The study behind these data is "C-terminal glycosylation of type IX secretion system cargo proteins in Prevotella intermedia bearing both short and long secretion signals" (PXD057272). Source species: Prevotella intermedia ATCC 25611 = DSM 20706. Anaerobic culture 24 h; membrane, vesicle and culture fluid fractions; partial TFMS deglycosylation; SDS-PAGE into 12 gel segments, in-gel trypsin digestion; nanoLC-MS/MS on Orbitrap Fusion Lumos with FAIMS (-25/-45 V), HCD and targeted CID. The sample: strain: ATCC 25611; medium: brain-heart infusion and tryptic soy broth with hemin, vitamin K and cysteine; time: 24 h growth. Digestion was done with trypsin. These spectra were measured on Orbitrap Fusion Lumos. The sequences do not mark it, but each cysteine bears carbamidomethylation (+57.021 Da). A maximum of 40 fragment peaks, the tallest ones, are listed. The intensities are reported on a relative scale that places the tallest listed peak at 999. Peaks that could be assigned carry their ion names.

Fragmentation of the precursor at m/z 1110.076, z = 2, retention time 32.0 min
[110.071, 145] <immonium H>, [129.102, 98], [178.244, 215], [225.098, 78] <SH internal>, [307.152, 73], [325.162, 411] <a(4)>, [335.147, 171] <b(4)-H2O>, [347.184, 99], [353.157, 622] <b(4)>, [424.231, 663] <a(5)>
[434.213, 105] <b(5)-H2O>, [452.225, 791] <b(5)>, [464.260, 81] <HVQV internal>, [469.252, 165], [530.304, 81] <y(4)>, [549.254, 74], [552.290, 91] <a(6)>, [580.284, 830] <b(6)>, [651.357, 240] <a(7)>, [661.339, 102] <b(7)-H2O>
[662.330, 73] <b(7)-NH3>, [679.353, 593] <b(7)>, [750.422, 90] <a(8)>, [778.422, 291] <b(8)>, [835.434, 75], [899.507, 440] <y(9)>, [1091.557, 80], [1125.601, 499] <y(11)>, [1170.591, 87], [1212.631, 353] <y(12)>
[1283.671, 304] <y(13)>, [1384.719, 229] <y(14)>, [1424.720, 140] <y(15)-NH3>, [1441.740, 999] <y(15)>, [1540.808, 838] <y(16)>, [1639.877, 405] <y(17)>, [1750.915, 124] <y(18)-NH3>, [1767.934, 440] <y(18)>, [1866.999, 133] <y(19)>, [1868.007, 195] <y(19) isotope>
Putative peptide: AGSHVQVVGTASPEGGAALNQRL
Confidence: 99%
Runners-up: nothing close
Formula: C93H155N31O32 | Explained intensity: 92% | Backbone bonds with an ion: 11 of 22 | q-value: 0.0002 | Neutral mass: 2218.137 Da